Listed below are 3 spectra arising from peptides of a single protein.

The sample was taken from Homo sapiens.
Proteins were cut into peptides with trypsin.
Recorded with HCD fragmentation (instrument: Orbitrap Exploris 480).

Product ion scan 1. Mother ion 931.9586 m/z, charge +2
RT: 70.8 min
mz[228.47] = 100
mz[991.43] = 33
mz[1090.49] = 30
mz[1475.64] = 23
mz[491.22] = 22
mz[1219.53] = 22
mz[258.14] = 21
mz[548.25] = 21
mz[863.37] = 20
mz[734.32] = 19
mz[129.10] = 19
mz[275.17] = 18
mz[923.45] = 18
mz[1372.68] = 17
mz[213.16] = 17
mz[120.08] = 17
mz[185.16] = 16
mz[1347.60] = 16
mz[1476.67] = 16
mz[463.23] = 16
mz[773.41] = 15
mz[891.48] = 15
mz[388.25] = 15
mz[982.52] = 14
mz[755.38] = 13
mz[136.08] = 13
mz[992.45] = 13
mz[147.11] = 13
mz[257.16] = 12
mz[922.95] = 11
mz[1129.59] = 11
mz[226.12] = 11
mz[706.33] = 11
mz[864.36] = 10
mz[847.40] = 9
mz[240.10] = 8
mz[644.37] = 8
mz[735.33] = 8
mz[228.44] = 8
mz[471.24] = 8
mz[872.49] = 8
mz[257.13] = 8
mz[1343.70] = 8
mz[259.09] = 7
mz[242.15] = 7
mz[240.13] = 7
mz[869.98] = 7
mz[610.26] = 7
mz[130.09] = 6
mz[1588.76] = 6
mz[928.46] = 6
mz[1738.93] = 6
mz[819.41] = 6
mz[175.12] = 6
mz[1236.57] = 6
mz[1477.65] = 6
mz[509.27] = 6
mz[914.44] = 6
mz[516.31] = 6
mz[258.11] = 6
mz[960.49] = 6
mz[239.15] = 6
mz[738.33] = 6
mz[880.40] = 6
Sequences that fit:
  [-17.0265]-QLEHGWEQVEQQIQK [99%]
Assigned peaks:
147.11  y1 +K
275.17  y2 +Q
388.25  y3 +I
516.31  y4 +Q
644.37  y5 +Q
773.41  y6 +E
872.49  y7 +V
1129.59  y9 +EQ
1372.68  y11 +GW
755.38  y12^2 +H
491.22  b4
548.25  b5 +G
734.32  b6 +W
863.37  b7 +E
991.43  b8 +Q
1090.49  b9 +V
1219.53  b10 +E
610.26  b10^2
1347.60  b11 +Q
1475.64  b12 +Q
738.33  b12^2
1588.76  b13 +I
129.10  y1-18
130.09  y1-17
257.16  y2-18
258.14  y2-17
982.52  y8-18
463.23  a4
706.33  a6
922.95  p-18^2
923.45  p-17^2
242.15  internal QI
257.13  internal QQ

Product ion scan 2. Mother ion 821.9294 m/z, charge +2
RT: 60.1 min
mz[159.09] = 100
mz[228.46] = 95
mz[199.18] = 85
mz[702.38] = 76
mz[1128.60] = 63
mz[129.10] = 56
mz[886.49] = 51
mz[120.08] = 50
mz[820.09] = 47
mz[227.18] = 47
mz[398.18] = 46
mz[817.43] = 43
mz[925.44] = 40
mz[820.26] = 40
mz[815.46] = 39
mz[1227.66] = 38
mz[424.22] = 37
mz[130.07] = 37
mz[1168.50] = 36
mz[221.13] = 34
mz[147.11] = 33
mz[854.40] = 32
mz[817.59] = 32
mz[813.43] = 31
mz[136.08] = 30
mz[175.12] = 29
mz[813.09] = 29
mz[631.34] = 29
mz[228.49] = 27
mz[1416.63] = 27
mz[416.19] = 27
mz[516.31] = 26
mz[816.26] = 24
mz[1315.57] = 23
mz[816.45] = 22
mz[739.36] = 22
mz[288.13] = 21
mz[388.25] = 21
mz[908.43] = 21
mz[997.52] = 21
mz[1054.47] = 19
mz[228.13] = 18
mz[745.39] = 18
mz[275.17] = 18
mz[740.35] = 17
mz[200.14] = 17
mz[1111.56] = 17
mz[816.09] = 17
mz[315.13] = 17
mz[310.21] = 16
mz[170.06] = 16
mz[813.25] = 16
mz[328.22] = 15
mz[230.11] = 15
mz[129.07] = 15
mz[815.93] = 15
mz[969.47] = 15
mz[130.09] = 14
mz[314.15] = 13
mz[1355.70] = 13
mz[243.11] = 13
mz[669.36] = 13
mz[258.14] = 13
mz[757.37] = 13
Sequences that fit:
  WTQVNQAIADQLQK [99%]
Assigned peaks:
147.11  y1 +K
275.17  y2 +Q
388.25  y3 +L
516.31  y4 +Q
631.34  y5 +D
702.38  y6 +A
815.46  y7 +I
886.49  y8 +A
1128.60  y10 +NQ
1227.66  y11 +V
1355.70  y12 +Q
288.13  b2 +WT
416.19  b3 +Q
757.37  b6 +VNQ
129.10  y1-18
130.09  y1-17
258.14  y2-17
997.52  y9-17
1111.56  y10-17
669.36  y12-18^2
398.18  b3-18
739.36  b6-18
813.43  p-17^2
314.15  internal NQA
315.13  internal ADQ
159.09  imm W
Probable co-eluting peptide: LITFNEADESVNYK [z=2] - b2 227.18, b3 328.22, y3 424.22, y9 1054.47, y11 1315.57, y12 1416.63

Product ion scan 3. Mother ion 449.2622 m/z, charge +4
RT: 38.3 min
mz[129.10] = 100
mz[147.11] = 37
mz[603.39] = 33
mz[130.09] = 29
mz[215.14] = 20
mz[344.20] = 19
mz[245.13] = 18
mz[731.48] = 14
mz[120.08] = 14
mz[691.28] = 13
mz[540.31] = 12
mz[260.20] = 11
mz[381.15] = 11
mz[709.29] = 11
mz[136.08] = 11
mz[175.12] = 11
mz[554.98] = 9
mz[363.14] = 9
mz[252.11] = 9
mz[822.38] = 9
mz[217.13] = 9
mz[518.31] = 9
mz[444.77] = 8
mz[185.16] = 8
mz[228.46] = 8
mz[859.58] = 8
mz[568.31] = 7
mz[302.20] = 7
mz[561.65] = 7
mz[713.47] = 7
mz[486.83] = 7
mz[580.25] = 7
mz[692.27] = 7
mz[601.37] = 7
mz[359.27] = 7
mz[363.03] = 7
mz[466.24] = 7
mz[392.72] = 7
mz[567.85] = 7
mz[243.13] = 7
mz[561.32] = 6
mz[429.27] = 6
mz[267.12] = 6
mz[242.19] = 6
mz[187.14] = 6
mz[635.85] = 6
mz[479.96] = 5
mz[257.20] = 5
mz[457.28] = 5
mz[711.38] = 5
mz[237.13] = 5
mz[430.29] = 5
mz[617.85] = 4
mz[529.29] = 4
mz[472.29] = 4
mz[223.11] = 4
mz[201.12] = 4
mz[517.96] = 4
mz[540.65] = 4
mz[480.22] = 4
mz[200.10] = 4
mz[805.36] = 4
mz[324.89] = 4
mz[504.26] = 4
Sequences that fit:
  LENHVNDIKKPFVIK [99%]
Assigned peaks:
147.11  y1 +K
260.20  y2 +I
359.27  y3 +V
603.39  y5 +PF
302.20  y5^2
731.48  y6 +K
859.58  y7 +K
430.29  y7^2
486.83  y8^2 +I
324.89  y8^3
601.37  y10^2 +ND
479.96  y12^3 +HV
243.13  b2 +LE
822.38  b7
129.10  y1-18
130.09  y1-17
242.19  y2-18
635.85  b11-18^2
215.14  a2
344.20  internal PFV
363.14  internal ENH-18
381.15  internal ENH
457.28  internal PFVI
472.29  internal KPFV
120.08  imm F

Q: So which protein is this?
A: Nesprin-2 (SYNE2, Q8WXH0).